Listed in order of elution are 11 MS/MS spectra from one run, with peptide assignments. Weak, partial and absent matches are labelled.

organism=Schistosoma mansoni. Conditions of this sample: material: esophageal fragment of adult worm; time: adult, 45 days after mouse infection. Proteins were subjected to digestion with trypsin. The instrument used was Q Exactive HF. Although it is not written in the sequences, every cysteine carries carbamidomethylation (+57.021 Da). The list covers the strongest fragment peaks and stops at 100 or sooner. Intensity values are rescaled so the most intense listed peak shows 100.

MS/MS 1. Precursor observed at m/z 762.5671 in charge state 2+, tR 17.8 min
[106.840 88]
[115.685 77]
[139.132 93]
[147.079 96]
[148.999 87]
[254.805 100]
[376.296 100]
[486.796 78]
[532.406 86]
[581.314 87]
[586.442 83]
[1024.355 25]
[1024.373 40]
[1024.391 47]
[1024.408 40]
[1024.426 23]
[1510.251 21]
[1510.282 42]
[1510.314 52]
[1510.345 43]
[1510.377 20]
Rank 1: no confident match

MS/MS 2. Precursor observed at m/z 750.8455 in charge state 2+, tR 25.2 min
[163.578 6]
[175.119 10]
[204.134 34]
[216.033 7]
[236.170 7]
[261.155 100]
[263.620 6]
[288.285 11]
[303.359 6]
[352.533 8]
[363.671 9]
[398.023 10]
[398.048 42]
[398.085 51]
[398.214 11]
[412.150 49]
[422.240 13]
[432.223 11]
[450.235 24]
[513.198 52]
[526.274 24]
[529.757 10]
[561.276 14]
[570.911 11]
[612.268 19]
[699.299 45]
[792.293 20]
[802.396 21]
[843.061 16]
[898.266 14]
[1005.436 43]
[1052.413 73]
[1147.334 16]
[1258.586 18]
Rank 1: unassigned

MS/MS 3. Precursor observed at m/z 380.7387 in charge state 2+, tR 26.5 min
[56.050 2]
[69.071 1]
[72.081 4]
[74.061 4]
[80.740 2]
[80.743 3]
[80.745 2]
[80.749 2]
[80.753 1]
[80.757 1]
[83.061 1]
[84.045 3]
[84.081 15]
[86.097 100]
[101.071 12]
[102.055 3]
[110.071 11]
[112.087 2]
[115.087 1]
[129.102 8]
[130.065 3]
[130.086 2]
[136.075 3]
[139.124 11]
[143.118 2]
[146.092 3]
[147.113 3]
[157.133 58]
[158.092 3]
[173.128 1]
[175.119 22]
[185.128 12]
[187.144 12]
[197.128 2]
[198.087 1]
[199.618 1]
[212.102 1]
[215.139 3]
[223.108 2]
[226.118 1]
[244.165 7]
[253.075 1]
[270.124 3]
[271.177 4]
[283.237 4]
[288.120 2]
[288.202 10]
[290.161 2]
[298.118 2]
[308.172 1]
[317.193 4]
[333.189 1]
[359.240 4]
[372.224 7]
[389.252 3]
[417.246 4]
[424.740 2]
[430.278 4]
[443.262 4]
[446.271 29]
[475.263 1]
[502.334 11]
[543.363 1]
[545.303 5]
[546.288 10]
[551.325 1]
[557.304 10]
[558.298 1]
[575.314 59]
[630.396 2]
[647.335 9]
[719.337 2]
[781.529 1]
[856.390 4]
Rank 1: unidentified

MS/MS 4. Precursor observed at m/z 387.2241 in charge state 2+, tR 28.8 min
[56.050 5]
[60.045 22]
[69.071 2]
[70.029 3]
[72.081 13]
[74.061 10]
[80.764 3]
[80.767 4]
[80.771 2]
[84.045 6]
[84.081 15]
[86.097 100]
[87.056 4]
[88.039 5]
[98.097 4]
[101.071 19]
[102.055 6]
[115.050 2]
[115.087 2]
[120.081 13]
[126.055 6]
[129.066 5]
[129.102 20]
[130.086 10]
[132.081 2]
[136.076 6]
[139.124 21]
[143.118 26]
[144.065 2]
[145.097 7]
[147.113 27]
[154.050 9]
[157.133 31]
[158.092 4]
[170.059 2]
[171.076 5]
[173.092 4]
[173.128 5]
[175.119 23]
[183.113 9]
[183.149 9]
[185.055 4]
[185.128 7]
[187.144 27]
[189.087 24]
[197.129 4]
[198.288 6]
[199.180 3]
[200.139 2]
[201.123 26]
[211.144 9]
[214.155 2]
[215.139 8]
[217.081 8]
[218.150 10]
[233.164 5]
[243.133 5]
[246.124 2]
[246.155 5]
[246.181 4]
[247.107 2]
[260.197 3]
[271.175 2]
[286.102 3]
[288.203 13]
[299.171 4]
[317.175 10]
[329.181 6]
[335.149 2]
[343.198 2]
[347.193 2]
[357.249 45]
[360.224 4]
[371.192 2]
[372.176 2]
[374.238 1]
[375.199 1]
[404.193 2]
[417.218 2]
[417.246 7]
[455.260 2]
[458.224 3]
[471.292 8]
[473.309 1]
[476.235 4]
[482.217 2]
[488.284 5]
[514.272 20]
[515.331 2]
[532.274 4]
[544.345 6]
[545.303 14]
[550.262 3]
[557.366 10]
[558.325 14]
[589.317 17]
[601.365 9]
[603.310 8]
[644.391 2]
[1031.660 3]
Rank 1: ALLEEAK
P(correct): 90%
Chemical formula: C34H60N8O12 | Calculated mass: 772.4331 Da | Bond coverage: 5 of 6
Fragment matches: 147.113 y1, 218.150 y2, 347.193 y3, 476.235 y4, 589.317 y5, 185.128 b2, 129.102 y1-H2O, 130.086 y1-NH3, 200.139 y2-H2O, 201.123 y2-NH3, 329.181 y3-H2O, 458.224 y4-H2O, 157.133 a2, 372.176 internal LEE, 84.045 E-H2O immonium, 84.081 K-NH3 immonium, 86.097 L/I immonium, 102.055 E immonium

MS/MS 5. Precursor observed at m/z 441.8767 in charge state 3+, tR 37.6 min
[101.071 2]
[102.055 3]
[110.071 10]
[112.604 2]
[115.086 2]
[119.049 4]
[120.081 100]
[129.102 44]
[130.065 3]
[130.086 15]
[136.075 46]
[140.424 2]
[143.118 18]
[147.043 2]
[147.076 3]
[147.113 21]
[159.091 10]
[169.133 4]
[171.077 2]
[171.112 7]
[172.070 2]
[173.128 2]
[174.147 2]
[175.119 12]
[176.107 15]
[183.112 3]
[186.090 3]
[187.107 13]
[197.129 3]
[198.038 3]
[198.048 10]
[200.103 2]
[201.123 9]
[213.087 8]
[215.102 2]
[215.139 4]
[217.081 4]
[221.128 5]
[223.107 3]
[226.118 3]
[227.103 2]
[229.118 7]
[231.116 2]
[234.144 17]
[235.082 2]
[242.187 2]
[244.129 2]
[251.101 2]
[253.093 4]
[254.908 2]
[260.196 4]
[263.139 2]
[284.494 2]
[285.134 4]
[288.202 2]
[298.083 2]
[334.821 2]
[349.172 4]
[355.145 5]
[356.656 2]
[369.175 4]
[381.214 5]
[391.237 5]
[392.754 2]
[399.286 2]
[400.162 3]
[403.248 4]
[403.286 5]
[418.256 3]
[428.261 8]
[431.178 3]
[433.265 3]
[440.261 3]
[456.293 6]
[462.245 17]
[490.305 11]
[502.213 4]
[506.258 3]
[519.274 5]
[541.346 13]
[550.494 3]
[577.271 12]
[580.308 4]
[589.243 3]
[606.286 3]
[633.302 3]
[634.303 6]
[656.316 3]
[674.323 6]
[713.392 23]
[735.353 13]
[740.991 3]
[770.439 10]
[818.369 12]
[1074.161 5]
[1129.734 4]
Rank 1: YDKVPDWADSK
P(correct): 65%
Fragment matches: 147.113 y1, 234.144 y2, 349.172 y3, 606.286 y5, 818.369 y7, 506.258 b4, 129.102 y1-H2O, 130.086 y1-NH3, 251.101 a2, 136.075 Y immonium, 159.091 W immonium

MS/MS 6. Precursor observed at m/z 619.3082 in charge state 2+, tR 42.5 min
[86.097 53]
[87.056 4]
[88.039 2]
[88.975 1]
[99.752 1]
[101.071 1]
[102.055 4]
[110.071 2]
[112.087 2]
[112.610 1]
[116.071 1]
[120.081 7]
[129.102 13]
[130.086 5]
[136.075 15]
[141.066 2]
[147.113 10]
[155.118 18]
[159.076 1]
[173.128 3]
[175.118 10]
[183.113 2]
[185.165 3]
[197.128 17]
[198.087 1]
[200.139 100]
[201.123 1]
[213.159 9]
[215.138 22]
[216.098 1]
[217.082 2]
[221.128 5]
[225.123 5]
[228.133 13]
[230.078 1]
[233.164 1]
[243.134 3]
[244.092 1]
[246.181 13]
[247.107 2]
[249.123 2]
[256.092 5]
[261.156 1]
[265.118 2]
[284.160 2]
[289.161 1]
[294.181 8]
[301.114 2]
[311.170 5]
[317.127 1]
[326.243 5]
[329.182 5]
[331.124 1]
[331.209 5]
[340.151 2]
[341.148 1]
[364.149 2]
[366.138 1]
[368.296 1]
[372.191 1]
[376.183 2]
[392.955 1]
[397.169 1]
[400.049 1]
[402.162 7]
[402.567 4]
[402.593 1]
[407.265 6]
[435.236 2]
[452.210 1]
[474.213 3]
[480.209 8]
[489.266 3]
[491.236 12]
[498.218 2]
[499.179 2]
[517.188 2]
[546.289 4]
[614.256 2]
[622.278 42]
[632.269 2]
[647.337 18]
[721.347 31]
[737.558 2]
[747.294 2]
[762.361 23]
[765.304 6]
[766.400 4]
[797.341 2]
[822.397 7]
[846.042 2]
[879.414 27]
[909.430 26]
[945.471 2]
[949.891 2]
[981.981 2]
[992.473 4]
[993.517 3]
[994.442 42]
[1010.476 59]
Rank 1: TNIFYTYSTK
P(correct): 30%
Fragment matches: 147.113 y1, 762.361 y6, 909.430 y7, 216.098 b2, 329.182 b3, 129.102 y1-H2O, 130.086 y1-NH3, 198.087 b2-H2O, 311.170 b3-H2O, 86.097 L/I immonium, 87.056 N immonium, 120.081 F immonium, 136.075 Y immonium
Another precursor seems to contribute: ELDGTVMCGVR (2+, m/z 618.79): 175.118 y1, 243.134 b2, 331.209 y3, 491.236 y4, 622.278 y5, 721.347 y6, 822.397 y7, 879.414 y8, 994.442 y9

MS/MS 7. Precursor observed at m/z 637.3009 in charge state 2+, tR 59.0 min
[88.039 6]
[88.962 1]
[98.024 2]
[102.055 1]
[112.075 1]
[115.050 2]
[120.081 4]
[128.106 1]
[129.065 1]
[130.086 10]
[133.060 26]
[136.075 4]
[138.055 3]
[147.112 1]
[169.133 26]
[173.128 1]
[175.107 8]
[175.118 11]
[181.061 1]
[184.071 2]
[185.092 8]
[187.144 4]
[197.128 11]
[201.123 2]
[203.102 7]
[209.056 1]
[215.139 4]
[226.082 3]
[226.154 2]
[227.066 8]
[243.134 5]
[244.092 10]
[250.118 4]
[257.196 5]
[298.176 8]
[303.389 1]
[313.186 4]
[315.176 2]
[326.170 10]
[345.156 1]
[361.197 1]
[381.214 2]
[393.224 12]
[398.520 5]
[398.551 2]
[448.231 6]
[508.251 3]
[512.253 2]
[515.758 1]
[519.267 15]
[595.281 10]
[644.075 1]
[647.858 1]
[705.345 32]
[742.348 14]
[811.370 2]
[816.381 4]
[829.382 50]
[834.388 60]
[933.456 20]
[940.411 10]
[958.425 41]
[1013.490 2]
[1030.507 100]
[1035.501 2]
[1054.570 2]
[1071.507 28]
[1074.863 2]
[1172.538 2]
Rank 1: TTLESFSDAFR
P(correct): 90%
Chemical formula: C56H84N14O20 | Calculated mass: 1272.5986 Da | Bond coverage: 8 of 10 | Protein's organism: Schistosoma mansoni
Fragment matches: 175.118 y1, 393.224 y3, 508.251 y4, 595.281 y5, 742.348 y6, 829.382 y7, 958.425 y8, 1071.507 y9, 203.102 b2, 811.370 y7-H2O, 940.411 y8-H2O, 185.092 b2-H2O, 298.176 b3-H2O, 175.107 a2, 88.039 D immonium, 102.055 E immonium, 120.081 F immonium
Another precursor seems to contribute: DQPVEWASWR (2+, m/z 637.30): 244.092 b2, 361.197 y2, 448.231 y3, 519.267 y4, 705.345 y5, 834.388 y6, 933.456 y7, 1030.507 y8

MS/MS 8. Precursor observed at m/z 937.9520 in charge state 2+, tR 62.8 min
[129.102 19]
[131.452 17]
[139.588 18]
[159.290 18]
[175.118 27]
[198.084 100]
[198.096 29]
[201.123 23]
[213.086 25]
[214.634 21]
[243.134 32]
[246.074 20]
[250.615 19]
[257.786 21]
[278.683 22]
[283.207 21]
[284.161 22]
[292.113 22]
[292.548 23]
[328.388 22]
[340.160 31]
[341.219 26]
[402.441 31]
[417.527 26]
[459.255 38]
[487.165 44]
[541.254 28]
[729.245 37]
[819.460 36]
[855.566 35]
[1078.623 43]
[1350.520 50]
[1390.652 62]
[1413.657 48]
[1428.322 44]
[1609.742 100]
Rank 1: unknown

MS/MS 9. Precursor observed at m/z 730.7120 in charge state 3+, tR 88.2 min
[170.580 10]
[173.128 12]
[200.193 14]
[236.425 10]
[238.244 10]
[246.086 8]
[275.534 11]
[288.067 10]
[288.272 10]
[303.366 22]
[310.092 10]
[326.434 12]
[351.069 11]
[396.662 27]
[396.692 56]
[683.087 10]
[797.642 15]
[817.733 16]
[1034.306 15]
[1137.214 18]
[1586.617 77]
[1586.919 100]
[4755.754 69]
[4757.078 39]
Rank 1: not identified

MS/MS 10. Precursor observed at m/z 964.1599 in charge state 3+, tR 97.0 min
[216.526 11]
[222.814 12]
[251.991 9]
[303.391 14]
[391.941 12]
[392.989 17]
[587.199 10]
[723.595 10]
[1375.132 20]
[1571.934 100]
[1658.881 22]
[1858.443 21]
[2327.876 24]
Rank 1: no confident match

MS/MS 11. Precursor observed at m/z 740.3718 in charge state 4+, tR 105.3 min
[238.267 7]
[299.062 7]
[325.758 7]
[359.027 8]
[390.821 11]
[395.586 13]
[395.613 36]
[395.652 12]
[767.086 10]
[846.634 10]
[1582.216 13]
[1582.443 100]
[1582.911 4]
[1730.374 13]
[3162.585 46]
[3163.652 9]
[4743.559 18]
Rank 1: not identified